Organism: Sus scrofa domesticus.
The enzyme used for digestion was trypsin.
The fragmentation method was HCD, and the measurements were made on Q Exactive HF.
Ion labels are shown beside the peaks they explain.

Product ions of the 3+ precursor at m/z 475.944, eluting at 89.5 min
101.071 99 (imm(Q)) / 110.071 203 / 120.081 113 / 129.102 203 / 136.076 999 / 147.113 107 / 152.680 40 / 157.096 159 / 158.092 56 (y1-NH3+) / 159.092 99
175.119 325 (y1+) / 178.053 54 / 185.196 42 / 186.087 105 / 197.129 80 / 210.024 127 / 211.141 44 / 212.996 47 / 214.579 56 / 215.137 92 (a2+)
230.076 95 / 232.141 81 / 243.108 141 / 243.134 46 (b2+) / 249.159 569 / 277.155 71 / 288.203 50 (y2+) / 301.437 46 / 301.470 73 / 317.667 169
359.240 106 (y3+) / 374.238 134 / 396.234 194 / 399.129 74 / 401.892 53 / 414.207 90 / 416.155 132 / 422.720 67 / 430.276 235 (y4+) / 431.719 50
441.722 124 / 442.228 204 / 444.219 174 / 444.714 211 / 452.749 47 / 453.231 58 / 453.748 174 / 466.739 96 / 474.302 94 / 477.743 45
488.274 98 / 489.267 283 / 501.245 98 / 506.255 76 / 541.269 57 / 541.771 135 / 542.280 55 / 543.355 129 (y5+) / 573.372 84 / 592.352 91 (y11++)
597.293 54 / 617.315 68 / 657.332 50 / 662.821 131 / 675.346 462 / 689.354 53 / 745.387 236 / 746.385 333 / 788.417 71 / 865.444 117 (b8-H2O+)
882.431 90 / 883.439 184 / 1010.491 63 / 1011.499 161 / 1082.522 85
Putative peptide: ELGRLEGQLAALR (fairly confident)
Mods: none
Molecular formula: C61H108N20O19
Calculated mass: 1424.8100 Da
Intensity explained: 13%
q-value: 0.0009
Observed mass: 1424.810 Da